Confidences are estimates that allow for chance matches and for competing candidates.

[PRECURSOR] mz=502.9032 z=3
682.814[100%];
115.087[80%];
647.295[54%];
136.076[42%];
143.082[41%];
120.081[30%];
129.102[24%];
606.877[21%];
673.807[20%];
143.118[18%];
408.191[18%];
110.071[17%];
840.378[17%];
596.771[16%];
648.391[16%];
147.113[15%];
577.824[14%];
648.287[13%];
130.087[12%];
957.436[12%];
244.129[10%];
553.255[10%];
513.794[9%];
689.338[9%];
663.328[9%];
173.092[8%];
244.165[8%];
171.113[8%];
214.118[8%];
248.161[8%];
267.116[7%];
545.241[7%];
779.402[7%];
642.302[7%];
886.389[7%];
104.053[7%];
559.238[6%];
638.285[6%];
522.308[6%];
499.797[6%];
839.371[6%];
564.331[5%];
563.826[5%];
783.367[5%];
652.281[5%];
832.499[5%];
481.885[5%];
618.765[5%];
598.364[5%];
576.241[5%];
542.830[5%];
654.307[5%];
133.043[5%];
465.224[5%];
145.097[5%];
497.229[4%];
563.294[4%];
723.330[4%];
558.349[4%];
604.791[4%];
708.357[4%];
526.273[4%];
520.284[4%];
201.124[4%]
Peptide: [Carbamyl]-VATSFRC[Carbamidomethyl]PHC[Carbamidomethyl]TK
Confidence: secure
Modified residues: carbamylation on the N-terminus, carbamidomethylation on C7 and carbamidomethylation on C10
Monoisotopic mass: 1505.6868 Da
Explained intensity: 58%
Source protein: Pogo transposable element with ZNF domain (POGZ, Q7Z3K3)
Protein positions: 490-501
Organism: Homo sapiens
Precursor neutral mass: 1505.688 Da
Peaks accounted for: immonium H 110.071, a1 115.087, immonium F 120.081, y1-H2O 129.102, y1-NH3 130.087, immonium C(cam) 133.043, b1 143.082, int(AT-CO) 145.097, y1 147.113, int(AT) 173.092, b2 214.118, y2 248.161, y3 408.191, precursor-NH3 3+ 497.229, y8 2+ 553.255, y9 2+ 596.771, y10-H2O 2+ 638.285, y5 642.302, y10 2+ 647.295, y11-H2O 2+ 673.807, y11 2+ 682.814

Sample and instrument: Derived from Homo sapiens. Proteolysis was carried out with trypsin. Which fragmentation method? HCD.